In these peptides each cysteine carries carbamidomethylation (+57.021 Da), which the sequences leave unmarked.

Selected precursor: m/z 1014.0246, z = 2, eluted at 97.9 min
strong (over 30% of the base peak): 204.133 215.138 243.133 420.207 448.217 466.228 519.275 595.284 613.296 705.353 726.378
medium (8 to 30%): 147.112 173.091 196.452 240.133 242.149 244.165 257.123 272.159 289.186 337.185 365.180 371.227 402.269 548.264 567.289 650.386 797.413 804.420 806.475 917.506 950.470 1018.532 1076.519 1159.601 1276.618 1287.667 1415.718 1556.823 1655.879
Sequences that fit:
1. EIIQQQQNQLVWVSEGK, probability 90%
Elemental formula: C89H143N25O29 | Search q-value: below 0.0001 | Source protein: Zona occludens protein 1 (TJP1, A0A671VA51) | Observed mass: 2026.035 Da
Ions assigned: 147.112 (y(1)), 204.133 (y(2)), 420.207 (y(4)), 519.275 (y(5)), 705.353 (y(6)), 804.420 (y(7)), 917.506 (y(8)), 1159.601 (y(10)), 1287.667 (y(11)), 1415.718 (y(12)), 243.133 (b(2)), 215.138 (a(2))

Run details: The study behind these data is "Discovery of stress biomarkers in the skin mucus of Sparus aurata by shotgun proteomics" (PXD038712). The sample is from Sparus aurata. Recorded for this sample: material: skin mucus; treatment: hypoxia. Peptides were produced with trypsin as the protease. The data come from Q Exactive.